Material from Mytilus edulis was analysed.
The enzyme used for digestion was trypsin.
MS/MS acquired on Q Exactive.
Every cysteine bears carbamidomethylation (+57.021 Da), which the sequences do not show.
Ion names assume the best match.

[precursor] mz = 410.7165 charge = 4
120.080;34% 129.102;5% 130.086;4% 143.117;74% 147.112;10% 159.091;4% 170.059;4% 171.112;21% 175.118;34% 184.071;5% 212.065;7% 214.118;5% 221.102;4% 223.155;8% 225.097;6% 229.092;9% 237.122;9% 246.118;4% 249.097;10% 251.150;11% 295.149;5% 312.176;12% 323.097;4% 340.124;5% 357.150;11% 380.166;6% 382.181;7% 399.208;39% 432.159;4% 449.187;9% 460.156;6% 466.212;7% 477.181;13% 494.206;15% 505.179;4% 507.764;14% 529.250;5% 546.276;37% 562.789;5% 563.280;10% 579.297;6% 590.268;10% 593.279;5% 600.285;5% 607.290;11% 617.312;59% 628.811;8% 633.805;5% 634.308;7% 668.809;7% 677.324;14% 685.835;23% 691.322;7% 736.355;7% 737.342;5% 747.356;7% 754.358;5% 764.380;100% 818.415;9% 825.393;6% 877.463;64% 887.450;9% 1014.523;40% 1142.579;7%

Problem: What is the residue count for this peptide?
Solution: Residue count: 14.

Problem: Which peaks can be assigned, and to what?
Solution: y1+ (175.118); y2+ (312.176); y3+ (399.208); y4+ (546.276); y5+ (617.312); y6+ (764.380); y7+ (877.463); y8+ (1014.523); y8++ (507.764); y9+ (1142.579); y10++ (628.811); y11++ (685.835); b2+ (171.112); y2-NH3+ (295.149); y3-NH3+ (382.181); y4-NH3+ (529.250); y5-NH3+ (600.285); y6-NH3+ (747.356); y9-H2O++ (562.789); y9-NH3++ (563.280); y11-NH3++ (677.324); a2+ (143.117); int VN (214.118); int HL-CO (223.155); int SH (225.097); int NN (229.092); int HL (251.150); int NNQ (357.150); int NQH (380.166); int NNQH (494.206); immonium F (120.080)

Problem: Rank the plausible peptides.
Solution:
1. VAVNNQHLFAFSHR	near certain, 99%

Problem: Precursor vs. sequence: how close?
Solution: The m/z should be 410.7168 in theory, so the error is -0.6 ppm.